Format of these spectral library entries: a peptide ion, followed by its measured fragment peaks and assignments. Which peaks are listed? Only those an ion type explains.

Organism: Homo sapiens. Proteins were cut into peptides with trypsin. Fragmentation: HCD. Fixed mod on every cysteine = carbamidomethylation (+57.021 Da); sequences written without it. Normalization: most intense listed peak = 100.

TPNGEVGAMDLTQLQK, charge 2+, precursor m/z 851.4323
129.103	61	y1-H2O
130.087	25	y1-NH3
147.113	46	y1
171.113	34	a2
199.108	40	b2
258.146	30	y2-NH3
275.172	18	y2
301.115	18	int. NGE
330.167	24	int. DLT
370.172	20	b4
388.256	23	y3
398.168	21	int. PNGE
471.220	16	a5
499.215	52	b5
516.313	15	y4
598.284	25	b6
617.363	22	y5
730.446	21	y6
800.904	20	y15^2
842.919	22	precursor-NH3^2
845.473	20	y7
976.518	27	y8
1047.556	17	y9
1104.573	100	y10
1203.642	50	y11
1389.711	20	y13
Match probability: 90%

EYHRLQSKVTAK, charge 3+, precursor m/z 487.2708
101.071	5	Q immonium
102.055	15	a1
110.071	68	H immonium
129.102	92	y1-H2O
130.086	55	y1-NH3
136.076	24	Y immonium
147.113	60	y1
200.141	4	y2-H2O
201.123	6	y2-NH3
218.150	9	y2
265.118	36	a2
284.635	11	b4-H2O^2
319.198	11	y3
389.902	16	y10^3
405.205	11	b6-H2O^2
412.163	9	b3-H2O
418.267	4	y4
444.258	17	y11^3
448.718	3	b7-H2O^2
481.268	100	precursor-H2O^3
512.767	4	b8-H2O^2
515.822	16	y9^2
562.305	12	b9-H2O^2
568.261	5	b4-H2O
571.308	4	b9^2
575.842	6	y10-NH3^2
584.353	43	y10^2
633.391	10	y6
648.345	13	b11-H2O^2
665.881	12	y11^2
809.399	10	b6-H2O
Match probability: 99%